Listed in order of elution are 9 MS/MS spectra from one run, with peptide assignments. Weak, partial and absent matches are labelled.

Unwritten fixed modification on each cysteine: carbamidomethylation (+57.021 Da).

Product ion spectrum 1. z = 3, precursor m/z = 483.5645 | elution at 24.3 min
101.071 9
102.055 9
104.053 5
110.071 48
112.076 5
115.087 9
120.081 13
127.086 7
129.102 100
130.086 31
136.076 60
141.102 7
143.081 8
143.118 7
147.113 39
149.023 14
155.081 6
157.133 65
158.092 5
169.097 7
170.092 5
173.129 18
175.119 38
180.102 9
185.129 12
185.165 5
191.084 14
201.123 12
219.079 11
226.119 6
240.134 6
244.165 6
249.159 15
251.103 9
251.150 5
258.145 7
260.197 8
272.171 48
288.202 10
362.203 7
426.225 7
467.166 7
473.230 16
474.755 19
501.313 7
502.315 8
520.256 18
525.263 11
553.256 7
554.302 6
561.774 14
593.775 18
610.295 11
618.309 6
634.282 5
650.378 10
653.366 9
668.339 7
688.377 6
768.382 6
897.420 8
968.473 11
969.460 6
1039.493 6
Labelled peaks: nothing assigned
ID: unidentified
Precursor neutral mass: 1447.672 Da

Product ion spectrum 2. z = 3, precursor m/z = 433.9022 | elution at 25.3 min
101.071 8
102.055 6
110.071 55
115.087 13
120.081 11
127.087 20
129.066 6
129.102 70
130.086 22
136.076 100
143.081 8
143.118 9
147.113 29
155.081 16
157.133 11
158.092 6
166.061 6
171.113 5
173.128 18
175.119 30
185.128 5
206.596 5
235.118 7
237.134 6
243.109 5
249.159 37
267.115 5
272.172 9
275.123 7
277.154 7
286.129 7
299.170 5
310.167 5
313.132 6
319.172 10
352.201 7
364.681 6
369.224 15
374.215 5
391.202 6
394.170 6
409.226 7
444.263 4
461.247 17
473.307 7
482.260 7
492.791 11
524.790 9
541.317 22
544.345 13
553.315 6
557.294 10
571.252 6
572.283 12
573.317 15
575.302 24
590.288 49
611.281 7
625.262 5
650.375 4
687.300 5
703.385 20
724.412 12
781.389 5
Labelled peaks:
147.113: y1+ +K
473.307: y5+
544.345: y6+ +A
275.123: b2+ +HH
206.596: b3++ +H
129.102: y1-H2O+
130.086: y1-NH3+
394.170: b3-H2O+
625.262: b6-H2O+
313.132: b6-H2O++
110.071: imm H
ID: HHHGSSIAGGLVK (confidence 0.90)
Mods: none
Bond coverage: 5 of 12
Protein's organism: Homo sapiens
Precursor neutral mass: 1298.685 Da

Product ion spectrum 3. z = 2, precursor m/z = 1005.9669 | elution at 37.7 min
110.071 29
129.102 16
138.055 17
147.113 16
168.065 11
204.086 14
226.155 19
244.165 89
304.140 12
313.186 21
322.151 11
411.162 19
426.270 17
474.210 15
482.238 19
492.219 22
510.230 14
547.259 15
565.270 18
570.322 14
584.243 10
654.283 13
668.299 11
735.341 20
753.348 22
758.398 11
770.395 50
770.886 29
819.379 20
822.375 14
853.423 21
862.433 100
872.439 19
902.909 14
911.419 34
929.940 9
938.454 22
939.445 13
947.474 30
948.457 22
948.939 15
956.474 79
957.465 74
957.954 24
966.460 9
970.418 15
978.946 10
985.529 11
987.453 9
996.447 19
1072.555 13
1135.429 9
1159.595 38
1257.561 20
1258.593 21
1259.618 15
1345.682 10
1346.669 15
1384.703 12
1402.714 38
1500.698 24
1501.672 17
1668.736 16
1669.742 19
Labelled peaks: nothing assigned
ID: not identified
Precursor neutral mass: 2009.919 Da

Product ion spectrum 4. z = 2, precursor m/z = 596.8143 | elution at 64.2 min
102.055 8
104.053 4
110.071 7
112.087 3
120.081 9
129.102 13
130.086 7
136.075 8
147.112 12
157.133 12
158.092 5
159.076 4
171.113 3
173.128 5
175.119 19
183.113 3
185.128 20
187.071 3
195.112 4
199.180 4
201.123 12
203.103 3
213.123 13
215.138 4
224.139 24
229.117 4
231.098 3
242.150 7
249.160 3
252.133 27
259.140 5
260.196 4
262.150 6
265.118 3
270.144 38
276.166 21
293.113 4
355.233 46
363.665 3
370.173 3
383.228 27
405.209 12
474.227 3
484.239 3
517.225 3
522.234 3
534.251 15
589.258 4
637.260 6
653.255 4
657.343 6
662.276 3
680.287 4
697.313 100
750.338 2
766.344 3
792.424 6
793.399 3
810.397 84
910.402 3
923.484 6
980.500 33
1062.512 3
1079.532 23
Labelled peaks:
175.119: y1+ +R
1079.532: y9+
185.128: b2+ +IA
242.150: b3+ +G
355.233: b4+ +L
158.092: y1-NH3+
1062.512: y9-NH3+
224.139: b3-H2O+
157.133: a2+
405.209: int AGLY
102.055: imm E
112.087: imm R-NH3
136.075: imm Y
ID: IAGLYEEIER (confidence 0.50) or other (confidence 0.50)
Precursor neutral mass: 1191.614 Da

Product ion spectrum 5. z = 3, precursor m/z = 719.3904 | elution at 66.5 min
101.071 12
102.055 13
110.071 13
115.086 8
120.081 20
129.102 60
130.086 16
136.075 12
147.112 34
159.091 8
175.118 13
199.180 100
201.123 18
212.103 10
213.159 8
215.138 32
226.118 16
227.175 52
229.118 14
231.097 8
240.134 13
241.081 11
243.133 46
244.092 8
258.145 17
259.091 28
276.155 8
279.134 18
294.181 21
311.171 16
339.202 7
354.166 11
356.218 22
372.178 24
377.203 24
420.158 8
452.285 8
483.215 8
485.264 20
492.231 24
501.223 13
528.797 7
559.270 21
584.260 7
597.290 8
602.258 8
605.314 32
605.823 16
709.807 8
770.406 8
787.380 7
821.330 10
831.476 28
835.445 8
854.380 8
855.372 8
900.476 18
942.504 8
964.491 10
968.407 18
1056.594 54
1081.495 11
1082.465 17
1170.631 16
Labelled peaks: nothing assigned
ID: unidentified
Precursor neutral mass: 2155.149 Da

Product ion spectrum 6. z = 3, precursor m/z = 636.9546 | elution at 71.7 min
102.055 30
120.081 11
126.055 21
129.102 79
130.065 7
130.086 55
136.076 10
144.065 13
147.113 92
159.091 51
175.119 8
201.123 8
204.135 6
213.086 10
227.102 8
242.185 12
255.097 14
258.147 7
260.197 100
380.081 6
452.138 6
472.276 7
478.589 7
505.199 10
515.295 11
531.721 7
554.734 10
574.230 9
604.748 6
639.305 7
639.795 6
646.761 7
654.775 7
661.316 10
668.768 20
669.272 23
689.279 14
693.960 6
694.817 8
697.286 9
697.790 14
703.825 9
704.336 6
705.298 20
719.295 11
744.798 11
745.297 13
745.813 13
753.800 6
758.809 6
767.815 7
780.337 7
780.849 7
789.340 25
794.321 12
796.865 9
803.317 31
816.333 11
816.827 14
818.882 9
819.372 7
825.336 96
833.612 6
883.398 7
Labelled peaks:
147.113: y1+ +K
260.197: y2+ +L
472.276: y4+ +PD
661.316: y11++
129.102: y1-H2O+
130.086: y1-NH3+
242.185: y2-H2O+
213.086: b2-NH3+
102.055: imm E
ID: TQCPTCCVTVTEPDLK (confidence 0.60) or other (confidence 0.40)
Precursor neutral mass: 1907.842 Da

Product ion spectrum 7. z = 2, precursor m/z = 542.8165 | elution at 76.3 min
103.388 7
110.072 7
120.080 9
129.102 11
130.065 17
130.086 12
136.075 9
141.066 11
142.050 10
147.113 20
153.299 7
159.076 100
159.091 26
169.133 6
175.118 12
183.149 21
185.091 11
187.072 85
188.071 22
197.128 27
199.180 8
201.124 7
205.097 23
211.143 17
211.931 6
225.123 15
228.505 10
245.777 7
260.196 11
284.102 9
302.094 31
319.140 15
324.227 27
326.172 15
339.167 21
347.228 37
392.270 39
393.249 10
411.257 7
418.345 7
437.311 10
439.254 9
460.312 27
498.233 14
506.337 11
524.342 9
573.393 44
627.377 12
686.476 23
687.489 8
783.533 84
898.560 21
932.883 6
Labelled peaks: nothing assigned
ID: not identified
Precursor neutral mass: 1083.618 Da

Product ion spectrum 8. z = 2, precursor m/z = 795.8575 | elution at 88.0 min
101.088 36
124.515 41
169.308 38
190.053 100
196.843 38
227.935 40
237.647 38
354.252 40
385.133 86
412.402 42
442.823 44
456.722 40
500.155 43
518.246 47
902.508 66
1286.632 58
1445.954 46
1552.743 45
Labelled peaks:
902.508: y7+
1286.632: y11+
190.053: b1+ +(ac)-M(ox)
385.133: int DPGD
ID: (ac)-M(ox)DPGDDWLVESLR (confidence 0.30) or other (confidence 0.70)
Precursor neutral mass: 1589.700 Da

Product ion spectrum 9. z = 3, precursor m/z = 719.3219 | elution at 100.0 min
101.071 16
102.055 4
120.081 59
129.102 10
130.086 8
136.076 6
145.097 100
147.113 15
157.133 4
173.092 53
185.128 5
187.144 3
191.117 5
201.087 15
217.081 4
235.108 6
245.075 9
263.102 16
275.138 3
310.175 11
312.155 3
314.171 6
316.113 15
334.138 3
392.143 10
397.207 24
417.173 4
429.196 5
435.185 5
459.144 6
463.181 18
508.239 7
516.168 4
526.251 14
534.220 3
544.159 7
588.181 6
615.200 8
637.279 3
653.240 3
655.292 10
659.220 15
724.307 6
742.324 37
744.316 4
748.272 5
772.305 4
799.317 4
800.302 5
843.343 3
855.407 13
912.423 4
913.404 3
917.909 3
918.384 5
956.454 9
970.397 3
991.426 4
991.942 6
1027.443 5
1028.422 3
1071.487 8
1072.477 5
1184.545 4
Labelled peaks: nothing assigned
ID: no reliable match
Precursor neutral mass: 2154.944 Da

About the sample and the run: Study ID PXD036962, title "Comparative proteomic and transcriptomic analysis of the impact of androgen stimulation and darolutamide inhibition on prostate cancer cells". Taxon: Homo sapiens. Recorded for this sample: strain: VCaP; material: prostate cancer cell line. Digestion: trypsin. Fragmentation: HCD; instrument: Q Exactive Plus.